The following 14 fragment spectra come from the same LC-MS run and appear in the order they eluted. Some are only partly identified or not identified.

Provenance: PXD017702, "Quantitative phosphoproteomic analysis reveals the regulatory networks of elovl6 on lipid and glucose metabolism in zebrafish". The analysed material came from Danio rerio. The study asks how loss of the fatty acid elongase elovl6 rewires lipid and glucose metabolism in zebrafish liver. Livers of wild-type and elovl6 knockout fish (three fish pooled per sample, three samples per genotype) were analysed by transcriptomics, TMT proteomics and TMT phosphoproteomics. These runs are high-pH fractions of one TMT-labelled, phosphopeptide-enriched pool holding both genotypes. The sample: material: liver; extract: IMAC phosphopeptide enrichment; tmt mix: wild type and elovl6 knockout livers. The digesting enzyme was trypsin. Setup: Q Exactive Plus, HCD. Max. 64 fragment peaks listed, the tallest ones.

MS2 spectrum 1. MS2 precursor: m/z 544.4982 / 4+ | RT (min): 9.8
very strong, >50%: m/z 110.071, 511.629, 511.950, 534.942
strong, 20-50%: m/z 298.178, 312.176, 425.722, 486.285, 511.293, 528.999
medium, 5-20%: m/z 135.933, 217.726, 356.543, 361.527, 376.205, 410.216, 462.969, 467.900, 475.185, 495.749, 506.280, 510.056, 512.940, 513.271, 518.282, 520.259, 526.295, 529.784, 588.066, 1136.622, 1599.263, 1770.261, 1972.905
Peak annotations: -
Plausible peptides: no confident match
Observed mass: 2173.964 Da

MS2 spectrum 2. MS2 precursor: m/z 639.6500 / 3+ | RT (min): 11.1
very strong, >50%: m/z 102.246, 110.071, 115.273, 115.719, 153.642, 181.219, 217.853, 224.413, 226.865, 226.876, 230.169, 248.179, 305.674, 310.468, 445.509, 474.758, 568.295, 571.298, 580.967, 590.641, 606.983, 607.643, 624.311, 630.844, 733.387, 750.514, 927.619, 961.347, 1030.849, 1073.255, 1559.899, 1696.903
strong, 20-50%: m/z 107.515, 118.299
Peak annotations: -
Plausible peptides: not identified
Observed mass: 1915.928 Da

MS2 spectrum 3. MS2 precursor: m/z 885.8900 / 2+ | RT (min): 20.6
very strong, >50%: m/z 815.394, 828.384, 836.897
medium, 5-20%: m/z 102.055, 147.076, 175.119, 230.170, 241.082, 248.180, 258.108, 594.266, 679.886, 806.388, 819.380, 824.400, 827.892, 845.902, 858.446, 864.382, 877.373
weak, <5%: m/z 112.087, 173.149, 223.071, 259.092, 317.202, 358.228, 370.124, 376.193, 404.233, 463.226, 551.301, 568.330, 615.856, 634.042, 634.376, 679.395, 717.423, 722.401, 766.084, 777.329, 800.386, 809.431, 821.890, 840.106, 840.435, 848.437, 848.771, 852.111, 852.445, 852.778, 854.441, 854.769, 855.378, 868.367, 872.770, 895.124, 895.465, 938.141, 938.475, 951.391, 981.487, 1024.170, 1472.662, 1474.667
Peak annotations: -
Plausible peptides: not identified
Observed mass: 1769.765 Da

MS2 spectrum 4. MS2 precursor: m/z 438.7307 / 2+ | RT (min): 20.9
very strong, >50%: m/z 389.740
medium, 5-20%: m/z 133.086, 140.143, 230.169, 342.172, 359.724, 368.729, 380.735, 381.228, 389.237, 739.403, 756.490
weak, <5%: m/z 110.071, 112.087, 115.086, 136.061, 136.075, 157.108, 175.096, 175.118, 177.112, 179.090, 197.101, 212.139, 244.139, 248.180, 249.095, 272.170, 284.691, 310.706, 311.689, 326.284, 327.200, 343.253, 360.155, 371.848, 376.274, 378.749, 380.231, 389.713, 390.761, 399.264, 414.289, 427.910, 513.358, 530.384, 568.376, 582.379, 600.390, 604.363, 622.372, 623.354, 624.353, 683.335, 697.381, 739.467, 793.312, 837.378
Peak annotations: -
Plausible peptides: unassigned
Observed mass: 875.447 Da

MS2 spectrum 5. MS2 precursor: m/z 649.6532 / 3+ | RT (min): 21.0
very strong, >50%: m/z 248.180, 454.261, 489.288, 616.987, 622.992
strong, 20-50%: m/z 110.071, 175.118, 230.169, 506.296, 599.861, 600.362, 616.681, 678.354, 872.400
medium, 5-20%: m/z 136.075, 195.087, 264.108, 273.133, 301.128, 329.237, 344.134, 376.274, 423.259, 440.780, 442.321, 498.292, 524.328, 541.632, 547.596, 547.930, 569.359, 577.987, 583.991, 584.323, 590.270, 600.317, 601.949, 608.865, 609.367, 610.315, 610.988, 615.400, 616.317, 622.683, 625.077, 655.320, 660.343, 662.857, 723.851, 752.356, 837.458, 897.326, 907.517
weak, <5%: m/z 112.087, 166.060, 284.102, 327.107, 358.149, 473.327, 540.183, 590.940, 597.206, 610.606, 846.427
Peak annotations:
112.087  imm. R-NH3
175.118  y1
230.169  whole tag
489.288  b7-H3PO4^2
569.359  b3-NH3
616.987  parent-H3PO4^3
872.400  y7
Plausible peptides:
1) [TMT6plex]-SIRPPQS[Phospho]PPQNC[Carbamidomethyl]TR (confidence 35%)
2) something else (confidence 65%)
Observed mass: 1945.938 Da

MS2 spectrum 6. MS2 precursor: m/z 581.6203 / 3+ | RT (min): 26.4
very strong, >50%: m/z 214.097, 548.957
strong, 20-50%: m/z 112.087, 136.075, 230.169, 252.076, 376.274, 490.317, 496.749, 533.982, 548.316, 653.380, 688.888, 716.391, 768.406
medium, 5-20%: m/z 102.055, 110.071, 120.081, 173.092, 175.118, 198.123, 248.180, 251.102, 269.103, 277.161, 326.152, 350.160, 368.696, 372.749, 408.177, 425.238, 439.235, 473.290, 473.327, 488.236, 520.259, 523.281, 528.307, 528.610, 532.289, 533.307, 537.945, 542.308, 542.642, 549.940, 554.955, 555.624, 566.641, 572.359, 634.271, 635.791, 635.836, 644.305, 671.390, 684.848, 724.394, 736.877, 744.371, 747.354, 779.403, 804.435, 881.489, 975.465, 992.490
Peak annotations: -
Plausible peptides: not identified
Observed mass: 1741.839 Da

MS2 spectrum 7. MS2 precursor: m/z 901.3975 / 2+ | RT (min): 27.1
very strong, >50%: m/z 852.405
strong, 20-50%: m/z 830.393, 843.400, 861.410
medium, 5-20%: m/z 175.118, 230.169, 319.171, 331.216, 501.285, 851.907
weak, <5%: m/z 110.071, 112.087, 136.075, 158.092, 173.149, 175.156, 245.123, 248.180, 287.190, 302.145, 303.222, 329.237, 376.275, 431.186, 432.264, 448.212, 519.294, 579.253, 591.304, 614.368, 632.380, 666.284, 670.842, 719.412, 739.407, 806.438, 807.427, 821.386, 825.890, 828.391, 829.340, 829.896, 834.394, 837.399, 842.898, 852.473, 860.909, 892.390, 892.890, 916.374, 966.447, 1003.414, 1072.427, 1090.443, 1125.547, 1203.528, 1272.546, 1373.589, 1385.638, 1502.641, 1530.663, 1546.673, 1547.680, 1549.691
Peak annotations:
112.087  imm. R-NH3
136.075  imm. Y
158.092  y1-NH3
175.118  y1
230.169  whole tag
245.123  y2-NH3
302.145  y3-NH3
303.222  a1
319.171  y3
331.216  b1
431.186  y4-NH3
432.264  b2
448.212  y4
501.285  b3-H2O
519.294  b3
579.253  y5
614.368  b4-H2O
632.380  b4
666.284  y6
719.412  b5
829.340  y7
852.405  parent-H3PO4^2
892.390  parent-H2O^2
892.890  parent-H2O^2 13C
916.374  y8
1072.427  y10-H3PO4
1125.547  b9-H3PO4
1272.546  y12-H3PO4
1373.589  y13-H3PO4
1385.638  b11-H3PO4
Plausible peptides:
1) [TMT6plex]-TTSLSS[Phospho]SYSMEGSR (confidence 30%)
2) [TMT6plex]-TTS[Phospho]LSSSYSMEGSR (confidence 25%)
3) [TMT6plex]-TTSLS[Phospho]SSYSMEGSR (confidence 20%)
4) [TMT6plex]-TTSLSSS[Phospho]YSMEGSR (confidence 15%)
Observed mass: 1800.780 Da

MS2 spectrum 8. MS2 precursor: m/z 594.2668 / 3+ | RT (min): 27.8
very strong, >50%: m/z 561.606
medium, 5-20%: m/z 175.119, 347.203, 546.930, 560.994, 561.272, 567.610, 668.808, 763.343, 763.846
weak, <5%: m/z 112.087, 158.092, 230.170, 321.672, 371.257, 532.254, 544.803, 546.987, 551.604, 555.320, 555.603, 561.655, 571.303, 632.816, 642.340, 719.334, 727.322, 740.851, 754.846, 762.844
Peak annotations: -
Plausible peptides: no reliable match
Observed mass: 1779.779 Da

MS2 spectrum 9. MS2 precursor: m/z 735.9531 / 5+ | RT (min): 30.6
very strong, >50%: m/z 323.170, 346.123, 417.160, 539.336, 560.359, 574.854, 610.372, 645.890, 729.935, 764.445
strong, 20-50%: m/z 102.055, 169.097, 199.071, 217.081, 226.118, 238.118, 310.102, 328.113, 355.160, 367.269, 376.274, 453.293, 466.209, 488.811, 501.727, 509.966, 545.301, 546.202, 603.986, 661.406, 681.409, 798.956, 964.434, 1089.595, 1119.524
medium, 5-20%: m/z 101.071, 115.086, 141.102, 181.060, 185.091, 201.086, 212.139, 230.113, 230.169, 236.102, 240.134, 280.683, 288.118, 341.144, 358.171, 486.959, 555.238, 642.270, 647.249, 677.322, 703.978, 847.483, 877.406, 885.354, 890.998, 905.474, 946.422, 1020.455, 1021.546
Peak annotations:
101.071  imm. Q
102.055  a1
141.102  int. PA-CO
169.097  int. PA
185.091  int. SP
199.071  b2-H2O
201.086  int. EA
217.081  b2
226.118  int. QP
230.113  int. TQ
230.169  whole tag
240.134  int. PAA
288.118  int. SEA
323.170  int. QPP
328.113  b3-H2O
346.123  b3
355.160  int. PAAD
358.171  int. TQQ
367.269  y2^2
376.274  y1
417.160  b4
453.293  y4^2
486.959  y11^3
488.811  y5^2
539.336  y6^2
546.202  b5
555.238  int. PAADAE
574.854  y7^2
603.986  y14^3
610.372  y8^2
645.890  y9^2
647.249  b6
681.409  y10^2
729.935  y11^2
764.445  y12-H3PO4^2
885.354  b8-H2O
905.474  y14^2
Plausible peptides:
1) [Acetyl]-SSEAETQQPPQPAADAESPSS[Phospho]PAAAATAGDK[TMT6plex]K[TMT6plex] (confidence 95%)
Precursor error: -1.7 ppm
Bond coverage: 16 of 31
Observed mass: 3674.729 Da
Stretches of unproven order: S1-S2, Q7-S18, P19-S21, G29-D30

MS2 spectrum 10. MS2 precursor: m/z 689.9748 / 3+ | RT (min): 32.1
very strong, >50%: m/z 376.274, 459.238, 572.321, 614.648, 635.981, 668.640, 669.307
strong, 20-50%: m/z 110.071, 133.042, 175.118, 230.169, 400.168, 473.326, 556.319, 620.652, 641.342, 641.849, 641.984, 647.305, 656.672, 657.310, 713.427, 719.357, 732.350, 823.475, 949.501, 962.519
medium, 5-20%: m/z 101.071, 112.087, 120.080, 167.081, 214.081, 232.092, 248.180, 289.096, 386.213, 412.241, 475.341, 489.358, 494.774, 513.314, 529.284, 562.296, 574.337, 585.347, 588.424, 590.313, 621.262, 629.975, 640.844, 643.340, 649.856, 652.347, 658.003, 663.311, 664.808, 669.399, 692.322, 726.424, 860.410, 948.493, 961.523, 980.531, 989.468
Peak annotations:
112.087  imm. R-NH3
175.118  y1
230.169  whole tag
494.774  b7^2
529.284  b8-H3PO4^2
590.313  b4
621.262  y5-CH4SO
643.340  b10-H3PO4^2
657.310  parent-H3PO4^3
668.640  parent-CH4SO^3
692.322  b10^2
719.357  b5
Plausible peptides:
1) [TMT6plex]-MSAAELRS[Phospho]LDEM[Oxidation]SM[Oxidation]R (confidence 70%)
2) something else (confidence 30%)
Observed mass: 2066.903 Da

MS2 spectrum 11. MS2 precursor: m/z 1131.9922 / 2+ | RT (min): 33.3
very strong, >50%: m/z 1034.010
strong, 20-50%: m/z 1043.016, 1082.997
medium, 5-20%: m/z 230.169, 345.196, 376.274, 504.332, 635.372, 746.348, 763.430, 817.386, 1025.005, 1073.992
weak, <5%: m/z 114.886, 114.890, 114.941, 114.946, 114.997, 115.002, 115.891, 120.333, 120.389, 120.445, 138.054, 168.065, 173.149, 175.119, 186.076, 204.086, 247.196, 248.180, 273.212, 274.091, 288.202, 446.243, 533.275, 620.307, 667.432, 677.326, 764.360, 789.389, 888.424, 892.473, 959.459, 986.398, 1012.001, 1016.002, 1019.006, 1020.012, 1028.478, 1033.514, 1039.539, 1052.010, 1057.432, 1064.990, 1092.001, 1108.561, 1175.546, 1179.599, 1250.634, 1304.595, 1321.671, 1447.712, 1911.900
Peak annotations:
230.169  whole tag
345.196  b1
376.274  y1
446.243  b2
504.332  y2
533.275  b3
620.307  b4
635.372  y3
677.326  b5
746.348  b6-H3PO4
763.430  y4
817.386  b7-H3PO4
888.424  b8-H3PO4
892.473  y5
959.459  b9-H3PO4
986.398  b8
1039.539  y6
1057.432  b9
1082.997  parent-H3PO4^2
1108.561  y7-H3PO4
1179.599  y8-H3PO4
1250.634  y9-H3PO4
1321.671  y10-H3PO4
Plausible peptides:
1) [TMT6plex]-DTSSGS[Phospho]AAAS[Phospho]FEQMQK[TMT6plex] (confidence 99%)
Precursor error: +0.7 ppm
Bond coverage: 13 of 15
Observed mass: 2261.970 Da
Stretches of unproven order: S6-A8

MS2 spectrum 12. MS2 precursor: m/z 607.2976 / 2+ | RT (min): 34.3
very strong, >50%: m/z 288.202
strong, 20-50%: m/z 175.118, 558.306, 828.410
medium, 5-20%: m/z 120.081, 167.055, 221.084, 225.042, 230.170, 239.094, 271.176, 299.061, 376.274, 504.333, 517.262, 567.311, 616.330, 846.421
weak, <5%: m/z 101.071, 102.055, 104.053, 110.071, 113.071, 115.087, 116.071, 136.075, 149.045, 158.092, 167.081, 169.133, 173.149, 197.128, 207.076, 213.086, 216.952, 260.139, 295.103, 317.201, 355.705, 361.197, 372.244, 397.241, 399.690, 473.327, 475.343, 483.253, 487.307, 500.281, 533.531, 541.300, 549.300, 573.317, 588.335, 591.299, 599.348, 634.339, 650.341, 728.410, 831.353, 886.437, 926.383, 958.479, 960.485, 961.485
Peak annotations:
104.053  imm. M
158.092  y1-NH3
169.133  int. VP-CO
175.118  y1
197.128  int. VP
213.086  int. PD
230.170  whole tag
271.176  y2-NH3
288.202  y2
317.201  b1
483.253  y4-NH3
500.281  y4
517.262  b3-H3PO4
558.306  parent-H3PO4^2
599.348  y5
616.330  b4-H3PO4
828.410  b6-H3PO4
926.383  b6
Plausible peptides:
1) [TMT6plex]-SMS[Phospho]VPDLR (confidence 75%)
2) something else (confidence 25%)
Observed mass: 1212.581 Da

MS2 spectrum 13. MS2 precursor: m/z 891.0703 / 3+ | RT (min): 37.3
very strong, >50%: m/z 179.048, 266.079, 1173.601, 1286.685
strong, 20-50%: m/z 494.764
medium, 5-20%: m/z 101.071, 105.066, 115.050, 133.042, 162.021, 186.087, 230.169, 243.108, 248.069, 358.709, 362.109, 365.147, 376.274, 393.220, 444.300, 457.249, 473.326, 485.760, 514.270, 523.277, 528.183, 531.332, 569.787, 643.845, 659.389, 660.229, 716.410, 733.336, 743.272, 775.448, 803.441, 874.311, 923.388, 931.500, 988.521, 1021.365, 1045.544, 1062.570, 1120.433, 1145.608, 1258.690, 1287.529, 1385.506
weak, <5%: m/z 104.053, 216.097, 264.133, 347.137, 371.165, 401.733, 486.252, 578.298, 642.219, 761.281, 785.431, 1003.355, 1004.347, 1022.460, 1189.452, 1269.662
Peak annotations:
101.071  imm. Q
104.053  imm. M
115.050  int. GG
133.042  imm. C(cam)
179.048  y1
186.087  int. QG
216.097  int. SQ
230.169  whole tag
243.108  int. QGG
248.069  y2-H2O
266.079  y2
347.137  y3-H2O
362.109  int. PPS[Phospho]
365.147  y3
371.165  int. QGGQ
444.300  b2
531.332  b3
659.389  b4
716.410  b5
775.448  a6
785.431  b6-H2O
803.441  b6
931.500  b7
988.521  b8
1045.544  b9
1145.608  a10
1173.601  b10
1258.690  a11
1269.662  b11-NH3
1286.685  b11
1287.529  y12-H3PO4
1385.506  y12
Plausible peptides:
1) [TMT6plex]-TLSQGSQGGQLPPS[Phospho]PSNTMEVSC[Carbamidomethyl] (confidence 75%)
2) [TMT6plex]-TLSQGSQGGQLPPSPS[Phospho]NTMEVSC[Carbamidomethyl] (confidence 15%)
3) [TMT6plex]-TLSQGSQGGQLPPSPSNT[Phospho]MEVSC[Carbamidomethyl] (confidence 5%)
Observed mass: 2670.189 Da

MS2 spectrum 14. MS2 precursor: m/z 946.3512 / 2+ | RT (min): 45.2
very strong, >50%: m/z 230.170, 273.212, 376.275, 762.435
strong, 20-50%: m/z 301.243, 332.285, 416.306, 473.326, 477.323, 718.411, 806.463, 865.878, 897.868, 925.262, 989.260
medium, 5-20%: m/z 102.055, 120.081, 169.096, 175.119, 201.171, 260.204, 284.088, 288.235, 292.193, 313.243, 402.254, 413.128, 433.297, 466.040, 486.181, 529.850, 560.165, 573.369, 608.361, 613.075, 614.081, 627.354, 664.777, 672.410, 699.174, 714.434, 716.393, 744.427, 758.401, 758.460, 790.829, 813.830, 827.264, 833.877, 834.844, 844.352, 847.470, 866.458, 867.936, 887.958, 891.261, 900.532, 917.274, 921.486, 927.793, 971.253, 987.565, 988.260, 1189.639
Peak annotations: -
Plausible peptides: unknown
Observed mass: 1890.688 Da